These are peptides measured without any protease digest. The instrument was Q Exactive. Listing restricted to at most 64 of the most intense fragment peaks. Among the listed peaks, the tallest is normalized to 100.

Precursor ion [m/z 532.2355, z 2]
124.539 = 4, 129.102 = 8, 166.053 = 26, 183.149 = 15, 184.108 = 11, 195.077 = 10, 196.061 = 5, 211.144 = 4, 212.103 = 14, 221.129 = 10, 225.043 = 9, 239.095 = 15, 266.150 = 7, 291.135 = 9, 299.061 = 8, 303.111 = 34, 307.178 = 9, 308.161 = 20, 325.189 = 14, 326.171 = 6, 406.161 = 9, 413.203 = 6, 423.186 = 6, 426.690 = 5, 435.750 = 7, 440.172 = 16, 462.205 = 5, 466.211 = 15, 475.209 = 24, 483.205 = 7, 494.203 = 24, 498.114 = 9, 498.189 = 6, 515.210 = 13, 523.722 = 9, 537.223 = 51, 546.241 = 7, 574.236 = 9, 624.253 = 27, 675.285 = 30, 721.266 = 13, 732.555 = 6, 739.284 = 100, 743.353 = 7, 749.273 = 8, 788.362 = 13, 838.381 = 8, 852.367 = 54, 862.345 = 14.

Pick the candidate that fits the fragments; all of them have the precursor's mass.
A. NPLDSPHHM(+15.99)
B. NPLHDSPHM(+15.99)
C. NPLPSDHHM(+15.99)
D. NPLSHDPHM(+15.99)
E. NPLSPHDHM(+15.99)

NPLDSPHHM(+15.99), candidate A.

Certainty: confident, 99%
Annotated peaks: 166.053: y1, 183.149: internal-PL-28, 184.108: a2, 195.077: b2-17, 211.144: internal-PL, 212.103: b2, 303.111: y2, 307.178: b3-18, 308.161: b3-17, 325.189: b3, 326.171: internal-PLD, 413.203: internal-PLDS, 423.186: b4-17, 426.690: y7^2, 440.172: y3, 466.211: y8-18^2, 475.209: y8^2, 523.722: prec-17^2, 537.223: y4, 624.253: y5, 675.285: y6-64, 721.266: y6-18, 739.284: y6, 743.353: b7-18, 852.367: y7